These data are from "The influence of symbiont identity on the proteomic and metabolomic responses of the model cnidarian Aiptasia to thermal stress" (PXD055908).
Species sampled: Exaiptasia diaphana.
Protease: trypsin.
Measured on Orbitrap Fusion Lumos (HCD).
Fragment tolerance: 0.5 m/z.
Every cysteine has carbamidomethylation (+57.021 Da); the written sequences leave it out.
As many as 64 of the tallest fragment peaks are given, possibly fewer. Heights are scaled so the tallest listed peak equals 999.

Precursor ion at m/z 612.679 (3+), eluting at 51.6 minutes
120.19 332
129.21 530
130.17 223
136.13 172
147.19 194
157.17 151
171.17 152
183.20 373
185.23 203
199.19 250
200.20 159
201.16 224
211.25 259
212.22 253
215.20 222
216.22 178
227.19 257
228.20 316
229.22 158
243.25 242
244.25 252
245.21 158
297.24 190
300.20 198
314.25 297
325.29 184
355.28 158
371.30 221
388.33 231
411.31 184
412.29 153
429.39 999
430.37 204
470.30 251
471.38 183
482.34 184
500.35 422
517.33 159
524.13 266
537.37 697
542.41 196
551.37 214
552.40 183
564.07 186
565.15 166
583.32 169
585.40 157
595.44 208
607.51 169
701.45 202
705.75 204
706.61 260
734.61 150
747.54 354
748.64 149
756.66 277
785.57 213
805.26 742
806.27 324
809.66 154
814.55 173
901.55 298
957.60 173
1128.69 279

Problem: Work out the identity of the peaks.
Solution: y1 = 147.19; y4 = 429.39; y4++ = 215.20; y5 = 542.41; y7 = 785.57; y10++ = 564.07; y13++ = 705.75; y14++ = 756.66; y15++ = 805.26; y15+++ = 537.37; b2 = 228.20; b3 = 325.29; y1-H2O = 129.21; y3-H2O = 314.25; y14-H2O++ = 747.54; b10-H2O++ = 517.33; a3 = 297.24; y4-H2O or b8-H2O++ = 411.31; y4 isotope = 430.37

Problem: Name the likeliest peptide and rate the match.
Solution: LNPTGVQELVDKIPQGK [firm]